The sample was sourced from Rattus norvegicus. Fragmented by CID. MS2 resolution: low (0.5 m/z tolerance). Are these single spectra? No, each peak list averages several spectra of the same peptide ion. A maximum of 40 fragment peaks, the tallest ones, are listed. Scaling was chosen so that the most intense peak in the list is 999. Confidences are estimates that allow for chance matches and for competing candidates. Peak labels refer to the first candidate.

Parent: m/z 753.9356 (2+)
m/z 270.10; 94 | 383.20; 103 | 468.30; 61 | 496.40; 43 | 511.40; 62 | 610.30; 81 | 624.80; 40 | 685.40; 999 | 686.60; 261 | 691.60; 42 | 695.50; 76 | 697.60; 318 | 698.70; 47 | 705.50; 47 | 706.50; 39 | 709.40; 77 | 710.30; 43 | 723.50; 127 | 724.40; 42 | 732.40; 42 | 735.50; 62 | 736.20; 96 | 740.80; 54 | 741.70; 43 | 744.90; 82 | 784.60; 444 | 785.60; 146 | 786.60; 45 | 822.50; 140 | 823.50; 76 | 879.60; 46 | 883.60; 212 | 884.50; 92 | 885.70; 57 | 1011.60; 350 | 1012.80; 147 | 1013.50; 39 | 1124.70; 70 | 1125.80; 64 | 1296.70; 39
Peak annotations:
* 685.40 = y7
* 784.60 = y8
* 883.60 = y9
* 1011.60 = y10
* 1124.70 = y11
* 1296.70 = y13
* 697.60 = y14++
* 383.20 = b4
* 496.40 = b5
* 723.50 = b7
* 822.50 = b8
* 705.50 = b7-H2O
* 468.30 = a5
* 695.50 = a7
* 744.90 = precursor-H2O++
* 686.60 = y7 iso1
* 724.40 = b7 iso1
* 785.60 = y8 iso1
* 823.50 = b8 iso1
* 884.50 = y9 iso1
Putative peptide: LPGDIQVVPIGVGSR, confident
Chemical formula: C67H115N19O20; Calculated monoisotopic mass: 1505.8566 Da; Backbone bonds with an ion: 7 of 14; Source protein: von Willebrand factor (Vwf, Q62935); Location: 394-408; Organism: Rattus norvegicus